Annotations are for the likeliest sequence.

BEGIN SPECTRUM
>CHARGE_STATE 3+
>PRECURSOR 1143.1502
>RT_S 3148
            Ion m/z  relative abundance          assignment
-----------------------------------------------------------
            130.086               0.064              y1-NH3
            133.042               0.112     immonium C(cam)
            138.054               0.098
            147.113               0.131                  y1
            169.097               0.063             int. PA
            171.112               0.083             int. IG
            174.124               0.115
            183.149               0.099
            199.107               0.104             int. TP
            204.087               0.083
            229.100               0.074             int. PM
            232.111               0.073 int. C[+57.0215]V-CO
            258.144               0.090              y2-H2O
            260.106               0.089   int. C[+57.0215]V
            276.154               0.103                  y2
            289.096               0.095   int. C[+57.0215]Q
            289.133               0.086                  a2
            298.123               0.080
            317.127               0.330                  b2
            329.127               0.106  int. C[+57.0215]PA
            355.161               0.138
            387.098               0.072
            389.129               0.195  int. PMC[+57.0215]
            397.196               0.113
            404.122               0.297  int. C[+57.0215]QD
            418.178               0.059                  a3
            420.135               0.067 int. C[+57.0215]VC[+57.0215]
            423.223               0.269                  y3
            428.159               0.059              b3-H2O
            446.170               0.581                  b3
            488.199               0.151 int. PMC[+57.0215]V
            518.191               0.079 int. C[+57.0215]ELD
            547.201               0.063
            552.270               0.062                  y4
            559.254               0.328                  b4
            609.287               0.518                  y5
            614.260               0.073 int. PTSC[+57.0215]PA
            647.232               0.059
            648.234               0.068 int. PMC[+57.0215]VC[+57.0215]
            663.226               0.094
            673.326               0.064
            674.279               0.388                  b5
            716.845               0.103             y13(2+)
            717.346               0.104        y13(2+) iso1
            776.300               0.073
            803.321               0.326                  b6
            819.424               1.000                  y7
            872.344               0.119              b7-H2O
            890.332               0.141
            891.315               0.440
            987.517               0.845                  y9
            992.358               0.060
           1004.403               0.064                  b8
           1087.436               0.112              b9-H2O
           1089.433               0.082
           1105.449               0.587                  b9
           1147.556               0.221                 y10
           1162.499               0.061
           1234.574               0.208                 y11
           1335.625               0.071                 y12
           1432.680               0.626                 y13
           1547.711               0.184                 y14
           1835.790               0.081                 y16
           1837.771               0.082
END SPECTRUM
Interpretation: [+57.0215]-VC[+57.0215]ELDESNTPMC[+57.0215]VC[+57.0215]QDPTSC[+57.0215]PAPIGEFEK
Reliability: leaning
Close rivals: n/a

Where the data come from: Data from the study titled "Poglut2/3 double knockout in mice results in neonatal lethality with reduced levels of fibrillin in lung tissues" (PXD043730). The analysed material came from Mus musculus. The peptides come from proteins digested with trypsin. The fragmentation method was HCD, and the measurements were made on Q Exactive.